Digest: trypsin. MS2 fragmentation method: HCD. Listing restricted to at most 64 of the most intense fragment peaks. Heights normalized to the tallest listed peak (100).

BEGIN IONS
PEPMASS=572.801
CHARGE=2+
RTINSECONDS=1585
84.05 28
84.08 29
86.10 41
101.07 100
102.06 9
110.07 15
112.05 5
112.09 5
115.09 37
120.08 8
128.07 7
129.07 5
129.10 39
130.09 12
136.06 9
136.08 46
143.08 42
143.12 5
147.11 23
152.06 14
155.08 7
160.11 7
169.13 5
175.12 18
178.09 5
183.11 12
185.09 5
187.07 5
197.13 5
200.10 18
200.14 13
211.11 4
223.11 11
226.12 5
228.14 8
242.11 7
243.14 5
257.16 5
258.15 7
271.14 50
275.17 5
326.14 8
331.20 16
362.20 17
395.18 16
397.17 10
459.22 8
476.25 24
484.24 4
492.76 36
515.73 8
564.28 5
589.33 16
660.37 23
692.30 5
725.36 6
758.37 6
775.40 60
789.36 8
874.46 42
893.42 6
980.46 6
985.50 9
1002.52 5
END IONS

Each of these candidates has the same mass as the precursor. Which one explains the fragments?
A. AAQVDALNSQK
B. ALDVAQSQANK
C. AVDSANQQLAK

Option A, AAQVDALNSQK.

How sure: confident
Fragment ions: {"147.11": "y(1)", "275.17": "y(2)", "362.20": "y(3)", "476.25": "y(4)", "589.33": "y(5)", "660.37": "y(6)", "775.40": "y(7)", "874.46": "y(8)", "1002.52": "y(9)", "143.08": "b(2)", "271.14": "b(3)", "129.10": "y(1)-18", "130.09": "y(1)-17", "257.16": "y(2)-18", "258.15": "y(2)-17", "459.22": "y(4)-17", "758.37": "y(7)-17", "985.50": "y(9)-17", "492.76": "y(9)-18^2+", "115.09": "a(2)", "243.14": "a(3)", "187.07": "internal-DA", "200.10": "internal-AQ", "200.14": "internal-QV-28", "228.14": "internal-QV", "84.05": "immonium Q-17", "84.08": "immonium K-17", "86.10": "immonium L/I", "101.07": "immonium Q"}